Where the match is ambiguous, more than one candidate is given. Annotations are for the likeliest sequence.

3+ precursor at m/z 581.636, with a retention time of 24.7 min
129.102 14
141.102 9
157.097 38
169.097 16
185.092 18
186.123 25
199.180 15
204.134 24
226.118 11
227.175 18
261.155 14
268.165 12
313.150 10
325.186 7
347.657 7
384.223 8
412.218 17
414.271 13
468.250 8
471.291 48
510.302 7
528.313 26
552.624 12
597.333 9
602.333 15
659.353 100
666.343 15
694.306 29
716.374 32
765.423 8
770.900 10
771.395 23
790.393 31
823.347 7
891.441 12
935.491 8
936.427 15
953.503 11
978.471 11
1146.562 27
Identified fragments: 204.134 y2, 261.155 y3, 471.291 y5, 528.313 y6, 659.353 y7, 716.374 y8, 666.343 y14++, 552.624 y17+++, 185.092 b2, 313.150 b3, 412.218 b4, 186.123 y2-H2O, 770.900 y16-H2O++, 771.395 y16-NH3++, 157.097 a2, 384.223 a4, 141.102 internal PA-CO, 169.097 internal PA, 226.118 internal PQ, 268.165 internal GPL, 325.186 internal PQV
Best match: SPQVKPASTMGMGPLGKG
Conf.: very high
Modifications: none | Elemental formula: C74H127N21O23S2 | Calculated monoisotopic mass: 1741.8855 Da | Share of listed intensity explained: 64% | Cleavages seen: 10 of 17 | Protein: Treacle protein (TCOF1, Q13428) | Organism: Homo sapiens | Neutral mass: 1741.886 Da | Residues the ladder does not order: K5-M10, P14-L15, K17-G18

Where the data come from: The sample was prepared from Homo sapiens. Recorded for this sample: strain: HEK293T; material: cells. Tandem mass spectra were obtained by HCD.